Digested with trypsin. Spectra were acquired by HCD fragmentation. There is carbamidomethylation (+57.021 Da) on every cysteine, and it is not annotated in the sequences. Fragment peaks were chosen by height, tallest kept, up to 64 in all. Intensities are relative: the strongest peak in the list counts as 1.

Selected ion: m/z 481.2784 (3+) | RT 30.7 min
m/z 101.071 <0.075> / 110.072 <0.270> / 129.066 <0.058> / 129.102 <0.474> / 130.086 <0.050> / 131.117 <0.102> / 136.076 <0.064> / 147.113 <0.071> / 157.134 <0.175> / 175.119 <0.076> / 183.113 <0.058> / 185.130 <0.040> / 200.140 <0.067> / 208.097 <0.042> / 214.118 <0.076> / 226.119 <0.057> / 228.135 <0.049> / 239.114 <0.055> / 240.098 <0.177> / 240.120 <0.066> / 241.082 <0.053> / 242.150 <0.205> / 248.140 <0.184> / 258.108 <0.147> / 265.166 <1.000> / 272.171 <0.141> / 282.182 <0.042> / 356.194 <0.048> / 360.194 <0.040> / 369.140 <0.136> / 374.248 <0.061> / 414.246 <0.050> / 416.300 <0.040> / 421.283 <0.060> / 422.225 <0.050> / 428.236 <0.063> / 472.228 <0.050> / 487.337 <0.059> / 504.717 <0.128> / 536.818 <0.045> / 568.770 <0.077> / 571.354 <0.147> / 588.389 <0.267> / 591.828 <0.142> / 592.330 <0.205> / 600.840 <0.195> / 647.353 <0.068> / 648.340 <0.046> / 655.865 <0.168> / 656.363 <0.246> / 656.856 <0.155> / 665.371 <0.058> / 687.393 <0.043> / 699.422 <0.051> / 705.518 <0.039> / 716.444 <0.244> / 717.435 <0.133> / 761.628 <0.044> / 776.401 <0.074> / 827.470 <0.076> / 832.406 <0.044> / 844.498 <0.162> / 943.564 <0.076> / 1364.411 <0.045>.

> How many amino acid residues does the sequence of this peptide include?
Number of residues: 12.

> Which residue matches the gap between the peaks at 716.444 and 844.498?
A gap of 128.054 fits glutamine (Q), residue mass 128.059.

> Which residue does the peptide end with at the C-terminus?
Lysine, K.

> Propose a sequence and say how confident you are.
1) IQEQVQQTLARK: 0.99

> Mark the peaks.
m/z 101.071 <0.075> [imm. Q] / 110.072 <0.270> [?] / 129.066 <0.058> [?] / 129.102 <0.474> [y1-H2O] / 130.086 <0.050> [y1-NH3] / 131.117 <0.102> [?] / 136.076 <0.064> [?] / 147.113 <0.071> [y1] / 157.134 <0.175> [?] / 175.119 <0.076> [?] / 183.113 <0.058> [?] / 185.130 <0.040> [?] / 200.140 <0.067> [?] / 208.097 <0.042> [?] / 214.118 <0.076> [?] / 226.119 <0.057> [?] / 228.135 <0.049> [?] / 239.114 <0.055> [?] / 240.098 <0.177> [?] / 240.120 <0.066> [?] / 241.082 <0.053> [?] / 242.150 <0.205> [b2] / 248.140 <0.184> [?] / 258.108 <0.147> [?] / 265.166 <1.000> [?] / 272.171 <0.141> [?] / 282.182 <0.042> [?] / 356.194 <0.048> [internal QVQ] / 360.194 <0.040> [?] / 369.140 <0.136> [?] / 374.248 <0.061> [y3] / 414.246 <0.050> [y7-NH3^2] / 416.300 <0.040> [?] / 421.283 <0.060> [?] / 422.225 <0.050> [?] / 428.236 <0.063> [?] / 472.228 <0.050> [?] / 487.337 <0.059> [y4] / 504.717 <0.128> [?] / 536.818 <0.045> [?] / 568.770 <0.077> [?] / 571.354 <0.147> [y5-NH3] / 588.389 <0.267> [y5] / 591.828 <0.142> [y10-H2O^2] / 592.330 <0.205> [y10-NH3^2] / 600.840 <0.195> [y10^2] / 647.353 <0.068> [?] / 648.340 <0.046> [?] / 655.865 <0.168> [y11-H2O^2] / 656.363 <0.246> [y11-NH3^2] / 656.856 <0.155> [?] / 665.371 <0.058> [?] / 687.393 <0.043> [?] / 699.422 <0.051> [y6-NH3] / 705.518 <0.039> [?] / 716.444 <0.244> [y6] / 717.435 <0.133> [?] / 761.628 <0.044> [?] / 776.401 <0.074> [?] / 827.470 <0.076> [y7-NH3] / 832.406 <0.044> [?] / 844.498 <0.162> [y7] / 943.564 <0.076> [y8] / 1364.411 <0.045> [?].

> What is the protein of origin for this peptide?
Plakophilin-2 (PKP2, Q99959), residues 56 to 67.